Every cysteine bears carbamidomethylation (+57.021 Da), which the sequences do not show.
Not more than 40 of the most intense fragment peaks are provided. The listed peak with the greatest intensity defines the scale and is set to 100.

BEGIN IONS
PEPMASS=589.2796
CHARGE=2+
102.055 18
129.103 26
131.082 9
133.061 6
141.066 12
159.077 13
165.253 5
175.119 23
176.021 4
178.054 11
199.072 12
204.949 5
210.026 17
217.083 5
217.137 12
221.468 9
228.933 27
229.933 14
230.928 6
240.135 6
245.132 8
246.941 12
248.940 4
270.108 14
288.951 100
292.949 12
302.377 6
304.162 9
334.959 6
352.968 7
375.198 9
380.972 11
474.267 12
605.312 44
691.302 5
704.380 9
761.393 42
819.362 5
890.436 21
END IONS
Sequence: ASEEGVMVAER
Confidence in the match: very strong
PTMs: none
Precursor mass error: +0.1 ppm
Intensity explained: 40%
Precursor neutral mass: 1176.545 Da
Labelled peaks:
- 102.055: E immonium
- 131.082: a2
- 141.066: b2-H2O
- 159.077: b2
- 175.119: y1
- 270.108: b3-H2O
- 304.162: y2
- 375.198: y3
- 474.267: y4
- 605.312: y5
- 704.380: y6
- 761.393: y7
- 890.436: y8

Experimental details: The protein sample was treated with trypsin for digestion. The instrument was Orbitrap Fusion. Fragment peaks have been charge-reduced to 1+ wherever their charge could be determined.